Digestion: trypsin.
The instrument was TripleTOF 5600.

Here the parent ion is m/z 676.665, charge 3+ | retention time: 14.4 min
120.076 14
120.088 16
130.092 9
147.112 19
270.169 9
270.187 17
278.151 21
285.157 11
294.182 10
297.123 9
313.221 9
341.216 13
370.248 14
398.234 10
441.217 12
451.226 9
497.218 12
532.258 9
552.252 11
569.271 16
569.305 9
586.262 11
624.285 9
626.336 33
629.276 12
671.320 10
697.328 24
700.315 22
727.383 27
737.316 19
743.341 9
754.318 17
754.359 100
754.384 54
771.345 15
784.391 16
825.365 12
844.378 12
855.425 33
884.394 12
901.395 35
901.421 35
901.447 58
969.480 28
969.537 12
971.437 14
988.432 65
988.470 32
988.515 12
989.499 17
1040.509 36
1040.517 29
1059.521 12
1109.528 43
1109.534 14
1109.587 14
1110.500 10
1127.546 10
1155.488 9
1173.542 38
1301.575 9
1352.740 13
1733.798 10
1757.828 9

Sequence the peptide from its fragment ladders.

For the precursor at m/z 676.665 in charge state 3+, the neutral mass is 2026.973 Da.

Beginning at water plus a proton (19.018), read the y ions from the C-terminus:
y1 147.112: +128.094 = K
y2 278.151: +131.039 = M
y3 441.217: +163.066 = Y
y4 569.271: +128.054 = Q
y5 697.328: +128.057 = Q
y6 754.359: +57.031 = G
y7 901.421: +147.062 = F
y8 988.470: +87.049 = S
y10 1173.542: +185.072 = a mass that would fit A + N, or G + Q
The whole peptide (MH+) lies 854.44 above the last y ion, matching a stretch that the mass alone does not identify

With a proton (1.007) as the starting point, the b ladder from the N-terminus reads:
b(n) 341.216: +340.209 = a stretch that the mass alone does not identify
b(n) 398.234: +57.018 = G
b(n) 626.336: +228.102 = a mass that would fit D + L/I, or E + V, or M + P, or N + N
b(n) 727.383: +101.047 = T
b(n) 784.391: +57.008 = G
b(n) 855.425: +71.034 = A
b(n) 969.480: +114.055 = N
b(n) 1040.517: +71.037 = A
b(n) 1127.546: +87.029 = S

Result: <gap 340.209>G<gap 228.102>TGANASFGQQYMK, incomplete where a mass is shown.

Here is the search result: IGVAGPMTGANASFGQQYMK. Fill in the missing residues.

IGVA accounts for the 340.209 gap (calc. 340.211).
PM accounts for the 228.102 gap (calc. 228.093).
Calculated mass 2026.960 Da; observed 2026.973 Da.

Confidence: confident
Interpreted peaks:
* 147.112 = y(1)
* 278.151 = y(2)
* 285.157 = internal GVAG
* 313.221 = a(4)
* 341.216 = b(4)
* 398.234 = b(5)
* 441.217 = y(3)
* 552.252 = y(4)-NH3
* 569.271 = y(4)
* 626.336 = b(7)
* 697.328 = y(5)
* 727.383 = b(8)
* 737.316 = y(6)-NH3
* 754.359 = y(6)
* 784.391 = b(9)
* 844.378 = y(16)^2
* 855.425 = b(10)
* 884.394 = y(7)-NH3
* 901.421 = y(7)
* 969.480 = b(11)
* 971.437 = y(8)-NH3
* 988.470 = y(8)
* 1040.517 = b(12)
* 1109.534 = b(13)-H2O
* 1127.546 = b(13)
* 1173.542 = y(10)
* 1301.575 = y(12)
* 1733.798 = b(18)-NH3